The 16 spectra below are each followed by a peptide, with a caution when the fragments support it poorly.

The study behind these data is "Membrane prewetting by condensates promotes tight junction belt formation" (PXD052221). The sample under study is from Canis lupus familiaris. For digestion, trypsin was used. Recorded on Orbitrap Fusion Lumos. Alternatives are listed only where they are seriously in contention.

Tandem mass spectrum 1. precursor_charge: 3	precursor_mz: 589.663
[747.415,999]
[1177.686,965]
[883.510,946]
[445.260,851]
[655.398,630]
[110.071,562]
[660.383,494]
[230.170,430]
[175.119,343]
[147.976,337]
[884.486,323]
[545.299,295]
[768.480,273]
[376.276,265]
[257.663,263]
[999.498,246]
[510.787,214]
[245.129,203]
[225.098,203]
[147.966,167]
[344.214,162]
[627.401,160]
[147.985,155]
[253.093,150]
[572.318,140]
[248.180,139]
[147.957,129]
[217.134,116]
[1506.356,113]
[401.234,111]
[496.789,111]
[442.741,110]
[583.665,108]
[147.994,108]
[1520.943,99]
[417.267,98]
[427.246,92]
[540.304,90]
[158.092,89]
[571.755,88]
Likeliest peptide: (tmt)-NTPLLDHSAPFVAR
Est. probability: 0.99
Modifications: a TMT 6/10/11-plex tag on the N-terminus; Calculated mass: 1765.9678 Da; Residues whose order the peaks leave open: P3-L4, A9-A13
Interpreted peaks: 110.07 [imm. H]; 158.09 [y1-NH3]; 175.12 [y1]; 217.13 [PF-CO internal]; 225.10 [HS internal]; 230.17 [intact tag]; 245.13 [PF internal]; 253.09 [DH internal]; 344.21 [b1]; 417.27 [a2]; 427.25 [b2-H2O]; 442.74 [y8(2+)]; 445.26 [b2]; 510.79 [b7(2+)]; 545.30 [b8-H2O(2+)]; 572.32 [y5-NH3]; 583.67 [p-H2O(3+)]; 627.40 [a4]; 655.40 [b4]; 660.38 [y6]; 747.42 [y7]; 768.48 [b5]; 883.51 [b6]; 999.50 [y9]

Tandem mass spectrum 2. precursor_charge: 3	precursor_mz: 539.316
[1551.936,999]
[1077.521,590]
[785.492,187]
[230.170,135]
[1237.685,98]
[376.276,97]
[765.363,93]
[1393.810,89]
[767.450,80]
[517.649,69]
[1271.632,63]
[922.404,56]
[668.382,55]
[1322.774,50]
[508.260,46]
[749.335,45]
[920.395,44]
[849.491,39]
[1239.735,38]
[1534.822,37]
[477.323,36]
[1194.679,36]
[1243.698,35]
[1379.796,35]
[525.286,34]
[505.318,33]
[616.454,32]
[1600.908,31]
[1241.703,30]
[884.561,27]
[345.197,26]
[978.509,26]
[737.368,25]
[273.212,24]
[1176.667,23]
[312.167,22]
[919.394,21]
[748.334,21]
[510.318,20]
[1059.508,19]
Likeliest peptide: (tmt)-M(ox)K(tmt)DVYEK(tmt)
Est. probability: 0.90
Modifications: a TMT 6/10/11-plex tag on the N-terminus, oxidation on M1, a TMT 6/10/11-plex tag on K2 and a TMT 6/10/11-plex tag on K7; Calculated mass: 1614.9260 Da; Residues whose order the peaks leave open: K2-D3
Interpreted peaks: 230.17 [intact tag]; 376.28 [y1]; 505.32 [y2]; 668.38 [y3]; 767.45 [y4]; 785.49 [b3-CH4SO]; 849.49 [b3]; 884.56 [b4-CH4SO]; 1176.67 [b6-CH4SO]; 1239.74 [y6]

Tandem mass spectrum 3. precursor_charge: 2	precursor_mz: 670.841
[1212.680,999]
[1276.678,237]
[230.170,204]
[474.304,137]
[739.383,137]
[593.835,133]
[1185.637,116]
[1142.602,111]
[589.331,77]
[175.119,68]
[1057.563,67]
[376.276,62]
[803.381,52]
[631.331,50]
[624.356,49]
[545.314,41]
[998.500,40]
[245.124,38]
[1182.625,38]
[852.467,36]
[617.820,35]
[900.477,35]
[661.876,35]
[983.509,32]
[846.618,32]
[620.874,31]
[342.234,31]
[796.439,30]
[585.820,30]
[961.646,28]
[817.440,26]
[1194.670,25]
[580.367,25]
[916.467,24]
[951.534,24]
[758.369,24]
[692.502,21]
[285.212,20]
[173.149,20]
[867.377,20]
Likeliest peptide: (tmt)-M(ox)M(ox)LDDIVSR
Est. probability: 0.90
Modifications: a TMT 6/10/11-plex tag on the N-terminus, oxidation on M1 and oxidation on M2; Calculated mass: 1339.6679 Da; Residues whose order the peaks leave open: M1-M2, L3-D4, I6-S8
Interpreted peaks: 175.12 [y1]; 230.17 [intact tag]; 245.12 [y2-NH3]; 474.30 [y4]; 589.33 [y5]; 803.38 [b5-CH4SO]; 817.44 [y7]; 867.38 [b5]; 900.48 [y8-CH4SO]; 916.47 [b6-CH4SO]

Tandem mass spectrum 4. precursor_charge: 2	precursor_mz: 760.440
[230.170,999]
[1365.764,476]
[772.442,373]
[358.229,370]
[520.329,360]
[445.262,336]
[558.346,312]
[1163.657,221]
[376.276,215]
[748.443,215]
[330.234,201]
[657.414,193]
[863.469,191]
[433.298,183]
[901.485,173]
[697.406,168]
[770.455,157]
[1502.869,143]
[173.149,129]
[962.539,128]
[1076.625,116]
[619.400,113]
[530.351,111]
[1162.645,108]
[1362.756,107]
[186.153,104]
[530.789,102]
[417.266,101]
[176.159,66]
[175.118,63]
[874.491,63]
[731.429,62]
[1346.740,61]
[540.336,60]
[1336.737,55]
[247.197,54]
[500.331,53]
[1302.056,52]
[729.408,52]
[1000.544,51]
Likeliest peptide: (tmt)-QSLVDEVSGK(tmt)
Est. probability: 0.99
Modifications: a TMT 6/10/11-plex tag on the N-terminus and a TMT 6/10/11-plex tag on K10; Calculated mass: 1518.8659 Da; Residues whose order the peaks leave open: none
Interpreted peaks: 230.17 [intact tag]; 330.23 [a1]; 358.23 [b1]; 376.28 [y1]; 417.27 [a2]; 433.30 [y2]; 445.26 [b2]; 520.33 [y3]; 530.35 [a3]; 540.34 [b3-H2O]; 558.35 [b3]; 619.40 [y4]; 657.41 [b4]; 748.44 [y5]; 772.44 [b5]; 863.47 [y6]; 901.49 [b6]; 962.54 [y7]; 1000.54 [b7]; 1162.65 [y9]

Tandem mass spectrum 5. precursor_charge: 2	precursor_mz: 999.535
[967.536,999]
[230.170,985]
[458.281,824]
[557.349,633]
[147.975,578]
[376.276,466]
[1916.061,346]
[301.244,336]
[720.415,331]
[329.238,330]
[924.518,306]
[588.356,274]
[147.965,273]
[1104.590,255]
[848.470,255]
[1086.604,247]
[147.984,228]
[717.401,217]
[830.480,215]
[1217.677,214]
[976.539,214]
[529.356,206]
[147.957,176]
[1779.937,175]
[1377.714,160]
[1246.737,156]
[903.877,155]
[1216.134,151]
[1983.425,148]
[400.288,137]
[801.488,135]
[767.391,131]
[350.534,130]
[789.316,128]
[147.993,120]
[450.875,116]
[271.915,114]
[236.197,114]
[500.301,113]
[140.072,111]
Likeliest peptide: (tmt)-VEVYQQQIEM(ox)EK(tmt)
Est. probability: 0.99
Modifications: a TMT 6/10/11-plex tag on the N-terminus, oxidation on M10 and a TMT 6/10/11-plex tag on K12; Calculated mass: 1997.0545 Da; Residues whose order the peaks leave open: E9-E11
Interpreted peaks: 230.17 [intact tag]; 301.24 [a1]; 329.24 [b1]; 376.28 [y1]; 458.28 [b2]; 529.36 [a3]; 557.35 [b3]; 588.36 [y3-CH4SO]; 717.40 [y4-CH4SO]; 720.42 [b4]; 830.48 [y5-CH4SO]; 848.47 [b5]; 967.54 [p-CH4SO(2+)]; 976.54 [b6]; 1086.60 [y7-CH4SO]; 1104.59 [b7]; 1217.68 [b8]; 1377.71 [y9-CH4SO]

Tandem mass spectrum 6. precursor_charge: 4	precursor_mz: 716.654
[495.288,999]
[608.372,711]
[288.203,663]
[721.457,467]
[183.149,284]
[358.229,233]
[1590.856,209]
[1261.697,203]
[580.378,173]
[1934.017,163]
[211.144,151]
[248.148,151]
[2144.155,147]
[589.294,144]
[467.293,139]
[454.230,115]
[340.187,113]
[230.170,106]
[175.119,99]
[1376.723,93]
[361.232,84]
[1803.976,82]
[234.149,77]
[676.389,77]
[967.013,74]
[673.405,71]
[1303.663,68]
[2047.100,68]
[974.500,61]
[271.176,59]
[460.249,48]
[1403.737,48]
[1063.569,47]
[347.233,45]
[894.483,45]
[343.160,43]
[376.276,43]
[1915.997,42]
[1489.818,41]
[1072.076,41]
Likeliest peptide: (tmt)-QHIIPLENVTIDSIK(tmt)DEGDLR
Est. probability: 0.99
Modifications: a TMT 6/10/11-plex tag on the N-terminus and a TMT 6/10/11-plex tag on K15; Calculated mass: 2862.5857 Da; Residues whose order the peaks leave open: P5-L6, N8-V9, S13-D16, G18-D19
Interpreted peaks: 175.12 [y1]; 183.15 [IP-CO internal]; 211.14 [IP internal]; 230.17 [intact tag]; 248.15 [b2(2+)]; 271.18 [y2-NH3]; 288.20 [y2]; 340.19 [PLE internal]; 343.16 [ENV internal]; 358.23 [b1]; 361.23 [b4(2+)]; 454.23 [PLEN internal]; 460.25 [y4]; 467.29 [a2]; 495.29 [b2]; 580.38 [a3]; 589.29 [y5]; 608.37 [b3]; 673.41 [DSIK(tmt) internal]; 721.46 [b4]; 967.01 [y15(2+)]; 1063.57 [y17-NH3(2+)]; 1072.08 [y17(2+)]; 1261.70 [y9]; 1376.72 [y10]; 1489.82 [y11]; 1590.86 [y12]; 1803.98 [y14]; 1916.00 [y15-NH3]

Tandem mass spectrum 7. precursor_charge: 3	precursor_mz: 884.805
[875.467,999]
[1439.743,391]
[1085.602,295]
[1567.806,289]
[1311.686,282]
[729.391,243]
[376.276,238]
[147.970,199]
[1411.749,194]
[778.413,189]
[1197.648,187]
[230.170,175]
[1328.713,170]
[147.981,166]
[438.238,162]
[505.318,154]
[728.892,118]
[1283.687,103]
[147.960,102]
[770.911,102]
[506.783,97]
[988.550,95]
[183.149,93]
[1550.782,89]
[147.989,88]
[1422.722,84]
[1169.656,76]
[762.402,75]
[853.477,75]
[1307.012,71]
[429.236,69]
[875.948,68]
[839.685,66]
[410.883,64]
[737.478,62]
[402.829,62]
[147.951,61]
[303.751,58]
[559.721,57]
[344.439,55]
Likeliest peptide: (tmt)-AREPLSEANNQQPLPGSEEK(tmt)
Est. probability: 0.99
Modifications: a TMT 6/10/11-plex tag on the N-terminus and a TMT 6/10/11-plex tag on K20; Calculated mass: 2651.3921 Da; Residues whose order the peaks leave open: A1-E7, A8-N9, G16-E18
Interpreted peaks: 230.17 [intact tag]; 376.28 [y1]; 429.24 [y6-H2O(2+)]; 438.24 [y6(2+)]; 505.32 [y2]; 506.78 [b7(2+)]; 778.41 [y5]; 875.47 [y6]; 988.55 [y7]; 1085.60 [y8]; 1197.65 [b9]; 1283.69 [a10]; 1311.69 [b10]; 1411.75 [a11]; 1422.72 [b11-NH3]; 1439.74 [b11]; 1550.78 [b12-NH3]; 1567.81 [b12]

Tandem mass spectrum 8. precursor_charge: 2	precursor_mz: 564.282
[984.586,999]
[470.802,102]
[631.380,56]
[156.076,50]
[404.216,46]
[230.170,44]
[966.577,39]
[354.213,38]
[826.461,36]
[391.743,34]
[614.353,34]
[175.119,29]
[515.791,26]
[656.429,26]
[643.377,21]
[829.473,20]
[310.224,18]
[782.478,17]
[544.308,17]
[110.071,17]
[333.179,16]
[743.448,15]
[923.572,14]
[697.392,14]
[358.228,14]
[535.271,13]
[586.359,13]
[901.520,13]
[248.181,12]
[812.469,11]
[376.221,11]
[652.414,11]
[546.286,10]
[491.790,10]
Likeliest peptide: (tmt)-QMGM(ox)M(ox)LR
Est. probability: 0.75
Close rivals: (tmt)-QM(ox)GMM(ox)LR (confidence 0.05); (tmt)-QM(ox)GM(ox)MLR (confidence 0.05)
Interpreted peaks (best match): 175.12 [y1]; 230.17 [intact tag]; 358.23 [b1]; 546.29 [b3]

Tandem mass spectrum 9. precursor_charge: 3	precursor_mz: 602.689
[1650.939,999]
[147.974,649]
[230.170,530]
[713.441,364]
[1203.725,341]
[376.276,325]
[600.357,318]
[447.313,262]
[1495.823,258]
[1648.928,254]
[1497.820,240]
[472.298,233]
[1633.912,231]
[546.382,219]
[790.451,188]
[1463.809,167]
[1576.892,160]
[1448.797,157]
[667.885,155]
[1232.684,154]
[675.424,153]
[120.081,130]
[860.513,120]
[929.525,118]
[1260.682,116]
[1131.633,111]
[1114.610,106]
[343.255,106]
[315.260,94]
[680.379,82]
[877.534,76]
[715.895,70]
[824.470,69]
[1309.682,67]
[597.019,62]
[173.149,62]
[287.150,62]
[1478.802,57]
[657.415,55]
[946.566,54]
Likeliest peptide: (tmt)-LEQLFRDEVAK(tmt)
Est. probability: 0.99
Modifications: a TMT 6/10/11-plex tag on the N-terminus and a TMT 6/10/11-plex tag on K11; Calculated mass: 1805.0453 Da; Residues whose order the peaks leave open: none
Interpreted peaks: 120.08 [imm. F]; 230.17 [intact tag]; 315.26 [a1]; 343.26 [b1]; 376.28 [y1]; 447.31 [y2]; 472.30 [b2]; 546.38 [y3]; 597.02 [p-NH3(3+)]; 600.36 [b3]; 657.42 [y4-H2O]; 667.89 [y9(2+)]; 675.42 [y4]; 680.38 [b9(2+)]; 713.44 [b4]; 715.90 [b10(2+)]; 790.45 [y5]; 860.51 [b5]; 929.53 [y6-NH3]; 1114.61 [b7-NH3]; 1131.63 [b7]; 1232.68 [a8]; 1260.68 [b8]; 1463.81 [y10]

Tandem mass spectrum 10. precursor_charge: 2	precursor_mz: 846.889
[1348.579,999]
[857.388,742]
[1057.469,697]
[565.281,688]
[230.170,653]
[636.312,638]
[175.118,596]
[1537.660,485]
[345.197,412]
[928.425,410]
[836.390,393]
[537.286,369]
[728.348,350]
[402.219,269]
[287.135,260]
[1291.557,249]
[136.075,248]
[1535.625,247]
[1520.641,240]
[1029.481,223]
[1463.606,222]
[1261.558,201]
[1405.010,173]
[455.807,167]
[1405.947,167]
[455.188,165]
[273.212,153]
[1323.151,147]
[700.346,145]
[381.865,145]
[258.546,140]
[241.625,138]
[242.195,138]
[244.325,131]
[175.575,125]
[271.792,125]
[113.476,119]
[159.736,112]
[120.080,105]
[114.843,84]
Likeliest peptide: (tmt)-DGYYEAEFGQER
Est. probability: 0.99
Modifications: a TMT 6/10/11-plex tag on the N-terminus; Calculated mass: 1691.7630 Da; Residues whose order the peaks leave open: F8-G9, Q10-E11
Interpreted peaks: 120.08 [imm. F]; 136.08 [imm. Y]; 175.12 [y1]; 230.17 [intact tag]; 287.14 [y2-NH3]; 345.20 [b1]; 402.22 [b2]; 537.29 [a3]; 565.28 [b3]; 636.31 [y5]; 700.35 [a4]; 728.35 [b4]; 836.39 [y7]; 857.39 [b5]; 928.43 [b6]; 1057.47 [b7]; 1261.56 [b9]; 1291.56 [y10]; 1348.58 [y11]

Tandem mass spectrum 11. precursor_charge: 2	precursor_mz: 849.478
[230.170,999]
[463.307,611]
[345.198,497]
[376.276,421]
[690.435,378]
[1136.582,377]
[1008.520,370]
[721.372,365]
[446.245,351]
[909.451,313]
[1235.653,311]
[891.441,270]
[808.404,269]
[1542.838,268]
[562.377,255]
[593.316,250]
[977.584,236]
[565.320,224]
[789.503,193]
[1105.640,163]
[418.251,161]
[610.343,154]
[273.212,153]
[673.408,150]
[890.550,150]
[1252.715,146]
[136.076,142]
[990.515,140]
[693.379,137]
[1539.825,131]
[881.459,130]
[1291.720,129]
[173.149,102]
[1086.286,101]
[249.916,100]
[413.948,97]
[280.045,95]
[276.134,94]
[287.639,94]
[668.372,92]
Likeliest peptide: (tmt)-DTFQSTVQVSK(tmt)
Est. probability: 0.99
Modifications: a TMT 6/10/11-plex tag on the N-terminus and a TMT 6/10/11-plex tag on K11; Calculated mass: 1696.9401 Da; Residues whose order the peaks leave open: none
Interpreted peaks: 230.17 [intact tag]; 276.13 [FQ internal]; 345.20 [b1]; 376.28 [y1]; 418.25 [a2]; 446.25 [b2]; 463.31 [y2]; 562.38 [y3]; 565.32 [a3]; 593.32 [b3]; 668.37 [y10-H2O(2+)]; 673.41 [y4-NH3]; 690.44 [y4]; 693.38 [a4]; 721.37 [b4]; 789.50 [y5]; 808.40 [b5]; 881.46 [a6]; 890.55 [y6]; 891.44 [b6-H2O]; 909.45 [b6]; 977.58 [y7]; 990.52 [b7-H2O]; 1008.52 [b7]; 1105.64 [y8]; 1136.58 [b8]; 1235.65 [b9]; 1252.72 [y9]

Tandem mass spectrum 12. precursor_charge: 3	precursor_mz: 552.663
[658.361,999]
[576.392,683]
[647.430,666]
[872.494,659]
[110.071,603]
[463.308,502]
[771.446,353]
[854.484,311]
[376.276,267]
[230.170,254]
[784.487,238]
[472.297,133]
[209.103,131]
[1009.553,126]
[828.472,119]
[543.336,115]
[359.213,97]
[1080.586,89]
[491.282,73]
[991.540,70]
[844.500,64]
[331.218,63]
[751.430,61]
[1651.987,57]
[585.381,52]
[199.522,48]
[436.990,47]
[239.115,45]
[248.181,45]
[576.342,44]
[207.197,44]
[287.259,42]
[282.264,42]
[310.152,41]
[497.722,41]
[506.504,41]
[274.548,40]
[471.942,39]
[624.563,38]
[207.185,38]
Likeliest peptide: (tmt)-EIADITHALSK(tmt)
Est. probability: 0.99
Modifications: a TMT 6/10/11-plex tag on the N-terminus and a TMT 6/10/11-plex tag on K11; Calculated mass: 1654.9660 Da; Residues whose order the peaks leave open: none
Interpreted peaks: 110.07 [imm. H]; 209.10 [HA internal]; 230.17 [intact tag]; 239.12 [TH internal]; 310.15 [THA internal]; 331.22 [a1]; 359.21 [b1]; 376.28 [y1]; 463.31 [y2]; 472.30 [b2]; 543.34 [b3]; 576.39 [y3]; 647.43 [y4]; 658.36 [b4]; 771.45 [b5]; 784.49 [y5]; 844.50 [a6]; 854.48 [b6-H2O]; 872.49 [b6]; 991.54 [b7-H2O]; 1009.55 [b7]; 1080.59 [b8]

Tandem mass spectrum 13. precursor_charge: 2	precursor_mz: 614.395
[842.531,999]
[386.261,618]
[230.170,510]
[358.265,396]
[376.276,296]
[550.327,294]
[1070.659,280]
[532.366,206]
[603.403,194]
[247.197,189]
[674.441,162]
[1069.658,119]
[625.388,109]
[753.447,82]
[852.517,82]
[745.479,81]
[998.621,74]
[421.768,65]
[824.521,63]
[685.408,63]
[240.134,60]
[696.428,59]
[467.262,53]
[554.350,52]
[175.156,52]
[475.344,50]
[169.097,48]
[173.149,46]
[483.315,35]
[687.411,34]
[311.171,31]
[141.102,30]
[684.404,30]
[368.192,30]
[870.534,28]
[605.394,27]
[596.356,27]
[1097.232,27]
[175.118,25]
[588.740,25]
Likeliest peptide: (ac)-AK(tmt)PQGVK(tmt)
Est. probability: 0.60
Interpreted peaks: 230.17 [intact tag]; 358.27 [y1-H2O]; 376.28 [y1]; 475.34 [y2]; 532.37 [y3]; 605.39 [p-H2O(2+)]; 696.43 [b4]; 753.45 [b5]; 824.52 [a6]; 852.52 [b6]

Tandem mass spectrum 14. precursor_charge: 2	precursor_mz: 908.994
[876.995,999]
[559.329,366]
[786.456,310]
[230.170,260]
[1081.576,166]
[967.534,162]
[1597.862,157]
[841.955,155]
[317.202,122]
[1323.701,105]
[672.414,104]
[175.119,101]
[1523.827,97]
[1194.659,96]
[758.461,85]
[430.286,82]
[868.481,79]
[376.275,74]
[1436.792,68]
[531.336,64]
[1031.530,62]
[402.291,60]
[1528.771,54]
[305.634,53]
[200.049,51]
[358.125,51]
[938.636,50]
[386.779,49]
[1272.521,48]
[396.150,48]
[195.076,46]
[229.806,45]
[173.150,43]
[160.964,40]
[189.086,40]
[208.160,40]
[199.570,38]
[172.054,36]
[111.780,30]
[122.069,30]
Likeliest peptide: (tmt)-SLELNPNNSIAM(ox)LR
Est. probability: 0.90
Modifications: a TMT 6/10/11-plex tag on the N-terminus and oxidation on M12; Calculated mass: 1815.9716 Da; Residues whose order the peaks leave open: P6-L13
Interpreted peaks: 175.12 [y1]; 230.17 [intact tag]; 317.20 [b1]; 402.29 [a2]; 430.29 [b2]; 531.34 [a3]; 559.33 [b3]; 672.41 [b4]; 758.46 [a5]; 786.46 [b5]; 877.00 [p-CH4SO(2+)]; 967.53 [y9-CH4SO]; 1031.53 [y9]; 1081.58 [y10-CH4SO]; 1194.66 [y11-CH4SO]; 1323.70 [y12-CH4SO]; 1436.79 [y13-CH4SO]

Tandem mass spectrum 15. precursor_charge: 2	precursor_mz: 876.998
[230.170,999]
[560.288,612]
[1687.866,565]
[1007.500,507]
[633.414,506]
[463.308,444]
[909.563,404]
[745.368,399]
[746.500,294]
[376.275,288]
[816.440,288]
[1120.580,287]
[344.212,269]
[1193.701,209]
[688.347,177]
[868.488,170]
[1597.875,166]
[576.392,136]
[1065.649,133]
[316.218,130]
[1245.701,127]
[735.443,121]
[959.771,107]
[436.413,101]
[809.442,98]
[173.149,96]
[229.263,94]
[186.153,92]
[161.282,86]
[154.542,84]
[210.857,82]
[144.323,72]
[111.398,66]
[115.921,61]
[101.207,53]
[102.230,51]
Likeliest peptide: (tmt)-NTDQGVYLGLSK(tmt)
Est. probability: 0.99
Modifications: a TMT 6/10/11-plex tag on the N-terminus and a TMT 6/10/11-plex tag on K12; Calculated mass: 1751.9823 Da; Residues whose order the peaks leave open: T2-D3
Interpreted peaks: 230.17 [intact tag]; 316.22 [a1]; 344.21 [b1]; 376.28 [y1]; 463.31 [y2]; 560.29 [b3]; 576.39 [y3]; 633.41 [y4]; 688.35 [b4]; 745.37 [b5]; 746.50 [y5]; 868.49 [p-NH3(2+)]; 909.56 [y6]; 1007.50 [b7]; 1065.65 [y8]; 1120.58 [b8]; 1193.70 [y9]

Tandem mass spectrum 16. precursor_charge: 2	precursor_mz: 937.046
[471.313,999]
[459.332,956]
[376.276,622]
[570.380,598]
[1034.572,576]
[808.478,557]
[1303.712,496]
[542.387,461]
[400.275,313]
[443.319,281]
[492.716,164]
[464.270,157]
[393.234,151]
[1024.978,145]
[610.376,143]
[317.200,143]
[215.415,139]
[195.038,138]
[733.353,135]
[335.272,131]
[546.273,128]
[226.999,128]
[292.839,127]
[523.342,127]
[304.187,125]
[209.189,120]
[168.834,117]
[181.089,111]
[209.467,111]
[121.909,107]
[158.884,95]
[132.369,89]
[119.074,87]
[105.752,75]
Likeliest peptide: (tmt)-LGAVPATPEPTSFK(tmt)
Est. probability: 0.99
Modifications: a TMT 6/10/11-plex tag on the N-terminus and a TMT 6/10/11-plex tag on K14; Calculated mass: 1872.0762 Da; Residues whose order the peaks leave open: L1-G2, P5-T7, P8-E9, P10-T11
Interpreted peaks: 376.28 [y1]; 400.28 [b2]; 443.32 [a3]; 471.31 [b3]; 523.34 [y2]; 542.39 [a4]; 570.38 [b4]; 610.38 [y3]; 808.48 [y5]; 1034.57 [y7]; 1303.71 [y10]